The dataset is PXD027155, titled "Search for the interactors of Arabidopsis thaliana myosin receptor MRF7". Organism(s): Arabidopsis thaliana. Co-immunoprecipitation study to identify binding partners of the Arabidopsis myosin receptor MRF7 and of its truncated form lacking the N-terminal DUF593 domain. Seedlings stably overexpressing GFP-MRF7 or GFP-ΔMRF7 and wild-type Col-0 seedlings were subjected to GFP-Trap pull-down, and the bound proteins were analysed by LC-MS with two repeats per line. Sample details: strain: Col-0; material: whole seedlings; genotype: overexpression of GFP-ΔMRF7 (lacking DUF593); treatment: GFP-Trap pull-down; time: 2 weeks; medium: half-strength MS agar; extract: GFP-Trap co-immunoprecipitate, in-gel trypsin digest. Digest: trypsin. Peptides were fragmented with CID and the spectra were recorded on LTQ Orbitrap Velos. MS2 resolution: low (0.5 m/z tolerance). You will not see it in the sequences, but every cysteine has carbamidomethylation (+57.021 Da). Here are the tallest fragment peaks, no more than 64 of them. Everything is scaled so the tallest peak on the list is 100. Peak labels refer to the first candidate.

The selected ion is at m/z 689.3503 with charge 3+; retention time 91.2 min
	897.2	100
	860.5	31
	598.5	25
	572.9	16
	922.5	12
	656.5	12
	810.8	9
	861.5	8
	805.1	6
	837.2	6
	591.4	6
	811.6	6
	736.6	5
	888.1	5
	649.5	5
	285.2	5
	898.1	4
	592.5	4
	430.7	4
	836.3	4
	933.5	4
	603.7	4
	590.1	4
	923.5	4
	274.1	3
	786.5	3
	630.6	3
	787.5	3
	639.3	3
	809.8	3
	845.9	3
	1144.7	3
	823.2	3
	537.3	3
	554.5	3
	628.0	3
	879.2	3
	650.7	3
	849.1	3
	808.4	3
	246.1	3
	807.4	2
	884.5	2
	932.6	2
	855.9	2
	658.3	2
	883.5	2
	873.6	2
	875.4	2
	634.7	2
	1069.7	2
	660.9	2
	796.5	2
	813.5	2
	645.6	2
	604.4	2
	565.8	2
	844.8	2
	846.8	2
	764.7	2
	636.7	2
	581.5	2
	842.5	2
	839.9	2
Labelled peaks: -
Possible sequences: no reliable match